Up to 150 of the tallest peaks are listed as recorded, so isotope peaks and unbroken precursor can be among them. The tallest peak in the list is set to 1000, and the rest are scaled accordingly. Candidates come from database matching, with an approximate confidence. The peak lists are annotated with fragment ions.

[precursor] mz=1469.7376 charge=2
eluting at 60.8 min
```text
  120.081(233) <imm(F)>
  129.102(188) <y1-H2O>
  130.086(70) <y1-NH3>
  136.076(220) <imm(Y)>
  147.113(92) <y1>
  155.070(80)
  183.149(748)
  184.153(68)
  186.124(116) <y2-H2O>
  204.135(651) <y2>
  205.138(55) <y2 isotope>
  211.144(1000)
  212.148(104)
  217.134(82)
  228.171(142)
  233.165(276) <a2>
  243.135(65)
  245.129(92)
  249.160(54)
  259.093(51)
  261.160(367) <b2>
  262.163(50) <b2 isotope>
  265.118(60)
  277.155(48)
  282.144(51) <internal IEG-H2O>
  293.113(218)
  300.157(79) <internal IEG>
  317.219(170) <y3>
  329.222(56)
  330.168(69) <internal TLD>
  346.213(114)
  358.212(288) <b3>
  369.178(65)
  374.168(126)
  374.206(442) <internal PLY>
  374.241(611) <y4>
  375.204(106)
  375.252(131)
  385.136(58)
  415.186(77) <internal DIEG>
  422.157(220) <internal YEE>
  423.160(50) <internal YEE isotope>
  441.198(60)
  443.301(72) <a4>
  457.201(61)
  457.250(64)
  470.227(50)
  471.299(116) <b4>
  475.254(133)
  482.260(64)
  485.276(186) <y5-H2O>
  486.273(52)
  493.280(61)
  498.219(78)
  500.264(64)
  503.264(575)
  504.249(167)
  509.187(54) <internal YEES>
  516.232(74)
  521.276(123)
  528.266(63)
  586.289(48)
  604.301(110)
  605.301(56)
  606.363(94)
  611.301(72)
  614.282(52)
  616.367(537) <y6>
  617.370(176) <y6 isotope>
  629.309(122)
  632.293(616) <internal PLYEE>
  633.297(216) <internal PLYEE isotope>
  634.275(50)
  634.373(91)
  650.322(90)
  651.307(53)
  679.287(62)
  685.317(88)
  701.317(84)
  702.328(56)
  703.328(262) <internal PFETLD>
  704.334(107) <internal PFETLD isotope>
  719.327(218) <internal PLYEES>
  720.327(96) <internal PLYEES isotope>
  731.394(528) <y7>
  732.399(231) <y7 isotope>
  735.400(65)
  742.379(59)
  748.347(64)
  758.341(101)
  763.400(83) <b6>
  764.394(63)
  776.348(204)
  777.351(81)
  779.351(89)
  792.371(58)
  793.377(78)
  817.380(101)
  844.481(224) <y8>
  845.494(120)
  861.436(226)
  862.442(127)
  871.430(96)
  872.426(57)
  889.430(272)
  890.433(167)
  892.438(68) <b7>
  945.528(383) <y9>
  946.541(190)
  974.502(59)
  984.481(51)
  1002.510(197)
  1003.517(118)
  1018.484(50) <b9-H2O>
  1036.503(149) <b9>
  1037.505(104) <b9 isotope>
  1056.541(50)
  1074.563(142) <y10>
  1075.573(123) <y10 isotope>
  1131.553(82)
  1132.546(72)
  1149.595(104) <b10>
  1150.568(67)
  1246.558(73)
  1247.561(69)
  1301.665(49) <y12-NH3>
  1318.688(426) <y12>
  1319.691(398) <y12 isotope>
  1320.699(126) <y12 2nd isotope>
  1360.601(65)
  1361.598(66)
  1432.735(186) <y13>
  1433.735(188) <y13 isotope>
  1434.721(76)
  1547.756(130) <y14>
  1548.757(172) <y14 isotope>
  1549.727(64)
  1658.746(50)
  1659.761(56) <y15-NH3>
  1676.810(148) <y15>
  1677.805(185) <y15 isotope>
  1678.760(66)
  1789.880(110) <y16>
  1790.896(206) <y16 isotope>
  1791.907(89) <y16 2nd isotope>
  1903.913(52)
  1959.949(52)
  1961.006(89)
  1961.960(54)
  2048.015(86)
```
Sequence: FLPLYEESGLLEDNPFETLDIEGLGK [0.99]
Precursor error: +2.4 ppm | Cleavages seen: 20 of 25 | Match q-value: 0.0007 | Measured neutral mass: 2937.461 Da | Order not fixed by the main ion series: F1-L2, Y5-E6, S8-G9, P15-F16, I21-E22

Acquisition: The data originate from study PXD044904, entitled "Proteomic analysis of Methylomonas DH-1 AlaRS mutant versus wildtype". Sampled organism(s): Methylomonas sp. The peptides come from proteins digested with trypsin. Spectra from Q Exactive Plus, fragmentation method HCD.